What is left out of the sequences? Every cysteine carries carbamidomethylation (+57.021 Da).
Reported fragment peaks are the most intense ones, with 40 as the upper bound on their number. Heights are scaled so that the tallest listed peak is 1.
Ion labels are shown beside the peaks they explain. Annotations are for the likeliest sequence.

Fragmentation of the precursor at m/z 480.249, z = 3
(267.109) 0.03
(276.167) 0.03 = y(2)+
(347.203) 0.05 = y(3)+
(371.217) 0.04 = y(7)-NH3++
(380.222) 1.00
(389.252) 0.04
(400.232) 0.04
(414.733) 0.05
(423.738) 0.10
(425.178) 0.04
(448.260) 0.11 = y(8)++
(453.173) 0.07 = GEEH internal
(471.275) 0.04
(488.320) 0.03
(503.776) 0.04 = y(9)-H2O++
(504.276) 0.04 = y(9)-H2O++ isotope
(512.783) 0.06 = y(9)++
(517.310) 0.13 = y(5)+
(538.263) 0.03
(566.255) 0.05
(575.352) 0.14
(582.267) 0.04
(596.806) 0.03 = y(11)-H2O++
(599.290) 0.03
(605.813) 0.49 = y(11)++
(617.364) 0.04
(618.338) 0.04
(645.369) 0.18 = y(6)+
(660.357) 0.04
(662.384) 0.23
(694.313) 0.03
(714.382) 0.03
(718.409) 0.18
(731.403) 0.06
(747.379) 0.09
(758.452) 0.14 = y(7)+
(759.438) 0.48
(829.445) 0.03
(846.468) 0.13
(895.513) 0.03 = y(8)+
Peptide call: DLGEEHLQGLATR (secure, 99%)
Monoisotopic mass: 1437.7212 Da | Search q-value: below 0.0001 | Protein: Desaturase (MXAN_2696, Q1D8W0) | Protein's organism: Myxococcus xanthus

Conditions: Sampled organism(s): Myxococcus xanthus DK 1622. Sample conditions: strain: DK1622 background; material: cells. Digestion of the proteins employed trypsin. Mass spectrometer Orbitrap Exploris 480, fragmentation HCD.